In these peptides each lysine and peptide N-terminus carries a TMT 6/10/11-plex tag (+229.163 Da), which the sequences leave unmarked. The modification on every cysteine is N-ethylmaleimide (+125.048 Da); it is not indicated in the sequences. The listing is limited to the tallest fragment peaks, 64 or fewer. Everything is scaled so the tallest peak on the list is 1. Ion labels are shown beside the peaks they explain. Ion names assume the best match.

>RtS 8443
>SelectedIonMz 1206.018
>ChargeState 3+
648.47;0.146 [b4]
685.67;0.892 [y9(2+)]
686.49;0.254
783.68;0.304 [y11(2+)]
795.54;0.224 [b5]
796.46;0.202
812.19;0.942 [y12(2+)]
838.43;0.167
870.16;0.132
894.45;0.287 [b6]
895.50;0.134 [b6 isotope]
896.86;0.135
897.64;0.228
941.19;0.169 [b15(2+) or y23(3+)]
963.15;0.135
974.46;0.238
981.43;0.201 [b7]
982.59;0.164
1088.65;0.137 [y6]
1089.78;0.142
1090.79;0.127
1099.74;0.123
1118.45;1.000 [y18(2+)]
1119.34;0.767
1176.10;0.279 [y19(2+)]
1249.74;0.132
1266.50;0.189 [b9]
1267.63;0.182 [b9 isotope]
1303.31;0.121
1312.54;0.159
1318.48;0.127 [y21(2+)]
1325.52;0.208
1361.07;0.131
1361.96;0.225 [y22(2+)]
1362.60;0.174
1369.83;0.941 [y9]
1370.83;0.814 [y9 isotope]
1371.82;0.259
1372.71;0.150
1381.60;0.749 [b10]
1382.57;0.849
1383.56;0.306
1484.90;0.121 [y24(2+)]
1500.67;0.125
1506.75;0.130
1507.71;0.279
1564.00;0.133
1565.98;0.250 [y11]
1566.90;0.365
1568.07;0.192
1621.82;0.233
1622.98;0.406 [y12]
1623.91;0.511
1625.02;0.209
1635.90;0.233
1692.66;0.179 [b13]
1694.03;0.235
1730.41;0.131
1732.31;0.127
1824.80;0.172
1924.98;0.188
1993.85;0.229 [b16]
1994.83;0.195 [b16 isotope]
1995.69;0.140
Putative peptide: VVGYFVSGCDPTIMGIGPVPAINGALKK (prob. 0.90)
Modified residues: only the fixed ones | Calculated mass: 3615.0177 Da | Matched intensity: 52% | Cleavages seen: 11 of 27 | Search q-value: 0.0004 | Protein: 3-ketoacyl-CoA thiolase, mitochondrial (Acaa2, Q8BWT1) | Protein positions: 279-306

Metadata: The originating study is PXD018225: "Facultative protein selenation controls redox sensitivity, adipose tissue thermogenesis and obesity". The material is from Mus musculus. Protein cleavage by trypsin. The instrument in this experiment was LTQ Orbitrap Velos; ions were fragmented by CID. Low-resolution MS/MS; allow 0.5 m/z on fragment masses.